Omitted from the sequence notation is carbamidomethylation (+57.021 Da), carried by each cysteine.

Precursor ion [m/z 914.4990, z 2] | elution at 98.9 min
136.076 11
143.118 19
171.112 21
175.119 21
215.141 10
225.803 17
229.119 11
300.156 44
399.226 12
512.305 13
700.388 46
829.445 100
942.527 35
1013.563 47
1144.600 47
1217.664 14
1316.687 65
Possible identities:
- AVEVLTAMALPVELTDR (99%)
Chemical formula: C80H138N20O26S; Monoisotopic mass: 1826.9812 Da; Bond coverage: 9 of 16; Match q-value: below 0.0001; From protein: T-complex protein 1 subunit delta (LOC101246121, A0A3Q7FU69); Order not fixed by the main ion series: A1-V2, T6-A7, P11-D16
Peak annotations: 175.119 -> y1; 829.445 -> y7; 942.527 -> y8; 1013.563 -> y9; 1144.600 -> y10; 1316.687 -> y12; 171.112 -> b2; 300.156 -> b3; 399.226 -> b4; 512.305 -> b5; 143.118 -> a2; 215.141 -> internal-LT; 229.119 -> internal-VE

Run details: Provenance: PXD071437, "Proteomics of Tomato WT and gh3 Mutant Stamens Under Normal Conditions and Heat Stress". Taxonomy: Solanum lycopersicum. Experimental condition: strain: Micro-Tom; material: stamens from 10 mm floral buds. Proteins were cut into peptides with trypsin. Mass spectrometer: Q Exactive.